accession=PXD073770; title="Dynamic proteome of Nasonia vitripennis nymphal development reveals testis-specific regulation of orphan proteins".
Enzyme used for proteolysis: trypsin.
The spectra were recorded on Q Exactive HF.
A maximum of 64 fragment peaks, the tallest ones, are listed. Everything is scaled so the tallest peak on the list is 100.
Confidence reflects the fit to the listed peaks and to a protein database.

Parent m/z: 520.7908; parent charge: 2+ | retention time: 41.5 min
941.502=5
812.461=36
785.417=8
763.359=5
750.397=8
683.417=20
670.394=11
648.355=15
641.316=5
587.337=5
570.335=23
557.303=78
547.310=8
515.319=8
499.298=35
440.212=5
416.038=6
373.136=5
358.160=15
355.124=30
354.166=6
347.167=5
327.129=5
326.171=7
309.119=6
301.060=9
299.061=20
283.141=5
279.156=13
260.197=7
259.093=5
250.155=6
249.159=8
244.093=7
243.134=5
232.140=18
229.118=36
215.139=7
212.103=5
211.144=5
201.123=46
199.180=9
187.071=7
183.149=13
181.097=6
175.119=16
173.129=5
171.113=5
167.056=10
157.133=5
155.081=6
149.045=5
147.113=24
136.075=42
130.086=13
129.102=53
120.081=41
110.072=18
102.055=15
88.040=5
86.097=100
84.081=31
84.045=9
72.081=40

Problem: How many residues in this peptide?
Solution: A total of 9 residues.

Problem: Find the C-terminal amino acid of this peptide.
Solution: Arginine, i.e. R.

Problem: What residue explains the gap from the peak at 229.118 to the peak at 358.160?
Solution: gap=129.042; residue=glutamate (E); residue mass=129.043

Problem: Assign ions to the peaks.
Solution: 175.12 = y1 +R, 499.30 = y4 +PNL, 250.16 = y4++, 570.34 = y5 +A, 683.42 = y6 +L, 812.46 = y7 +E, 941.50 = y8 +E, 229.12 = b2 +VE, 358.16 = b3 +E, 201.12 = a2, 283.14 = int(APN), 72.08 = imm V, 84.05 = imm E-H2O, 86.10 = imm L/I, 102.06 = imm E

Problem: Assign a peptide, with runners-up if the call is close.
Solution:
1) VEELAPNLR	99%